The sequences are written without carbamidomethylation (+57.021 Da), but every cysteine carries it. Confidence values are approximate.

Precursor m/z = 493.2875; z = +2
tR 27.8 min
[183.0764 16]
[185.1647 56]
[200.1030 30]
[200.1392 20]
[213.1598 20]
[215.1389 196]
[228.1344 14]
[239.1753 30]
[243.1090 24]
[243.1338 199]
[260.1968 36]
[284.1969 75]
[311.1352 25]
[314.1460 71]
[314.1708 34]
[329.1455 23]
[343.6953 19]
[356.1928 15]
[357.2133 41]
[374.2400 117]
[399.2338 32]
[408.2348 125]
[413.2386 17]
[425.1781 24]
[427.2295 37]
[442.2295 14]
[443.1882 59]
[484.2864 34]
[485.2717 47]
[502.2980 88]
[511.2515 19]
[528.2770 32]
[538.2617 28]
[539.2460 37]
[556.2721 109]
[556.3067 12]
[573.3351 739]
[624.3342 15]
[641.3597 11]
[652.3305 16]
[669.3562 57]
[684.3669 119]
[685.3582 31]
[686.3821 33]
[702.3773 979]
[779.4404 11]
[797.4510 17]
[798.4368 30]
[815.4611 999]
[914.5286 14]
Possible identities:
#1 AVIEAQNIK, secure, 99%
Formula: C43H76N12O14
Theoretical neutral mass: 984.5604 Da
Mass error: +0.1 ppm
Intensity explained: 90%
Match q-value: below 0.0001
Protein: Putative GTP binding protein (CTHT_0061230, G0SF92)
Protein's organism: Chaetomium thermophilum
Order taken from the database: I8-K9
Peak labels: [(185.1647, "internal VI-28"), (200.1030, "internal AQ"), (200.1392, "internal NI-28"), (213.1598, "internal VI"), (215.1389, "internal IE-28"), (228.1344, "internal NI"), (243.1090, "internal QN"), (243.1338, "internal IE"), (260.1968, "y2"), (284.1969, "b3"), (311.1352, "internal EAQ-18"), (314.1460, "internal AQN"), (314.1708, "internal IEA"), (329.1455, "internal EAQ"), (356.1928, "internal QNI"), (357.2133, "y3-17"), (374.2400, "y3"), (399.2338, "y7-18(2+)"), (408.2348, "y7(2+)"), (413.2386, "b4"), (427.2295, "internal AQNI"), (442.2295, "internal IEAQ"), (443.1882, "internal EAQN"), (484.2864, "parent-18(2+)"), (485.2717, "y4-17"), (502.2980, "y4"), (556.3067, "y5-17"), (573.3351, "y5"), (684.3669, "y6-18"), (702.3773, "y6"), (797.4510, "y7-18"), (798.4368, "y7-17"), (815.4611, "y7"), (914.5286, "y8")]

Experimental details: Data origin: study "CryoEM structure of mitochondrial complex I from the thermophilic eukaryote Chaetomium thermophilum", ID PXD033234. Taxon: Thermochaetoides thermophila. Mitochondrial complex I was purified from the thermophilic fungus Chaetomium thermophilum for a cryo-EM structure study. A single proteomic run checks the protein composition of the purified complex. Sample conditions: material: purified mitochondrial complex I. Cleaved with trypsin. Precursors were fragmented using HCD; instrument: Orbitrap Fusion Lumos.